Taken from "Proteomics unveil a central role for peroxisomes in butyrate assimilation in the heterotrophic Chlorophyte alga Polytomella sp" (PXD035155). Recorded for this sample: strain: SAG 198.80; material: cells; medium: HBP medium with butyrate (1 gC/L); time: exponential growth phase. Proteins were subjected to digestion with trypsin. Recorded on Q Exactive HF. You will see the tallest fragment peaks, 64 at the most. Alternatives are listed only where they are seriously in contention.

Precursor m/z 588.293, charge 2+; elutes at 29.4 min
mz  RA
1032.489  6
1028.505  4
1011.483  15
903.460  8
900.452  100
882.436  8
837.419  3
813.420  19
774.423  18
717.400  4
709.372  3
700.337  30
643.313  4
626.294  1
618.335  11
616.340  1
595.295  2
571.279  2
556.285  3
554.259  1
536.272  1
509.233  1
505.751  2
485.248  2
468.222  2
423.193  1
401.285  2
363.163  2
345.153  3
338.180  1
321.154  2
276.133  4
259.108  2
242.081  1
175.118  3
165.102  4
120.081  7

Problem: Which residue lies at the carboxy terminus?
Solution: R (arginine).

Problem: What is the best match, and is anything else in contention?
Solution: FQSLGSAFYR 99%

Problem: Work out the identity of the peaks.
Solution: y1+ 175.118, y2+ 338.180, y3+ 485.248, y4+ 556.285, y5+ 643.313, y6+ 700.337, y7+ 813.420, y8+ 900.452, y9+ 1028.505, b2+ 276.133, b3+ 363.163, y2-NH3+ 321.154, y3-NH3+ 468.222, y5-NH3+ 626.294, y8-H2O+ 882.436, y9-NH3+ 1011.483, y9-H2O++ 505.751, b2-NH3+ 259.108, b3-H2O+ 345.153, immonium F 120.081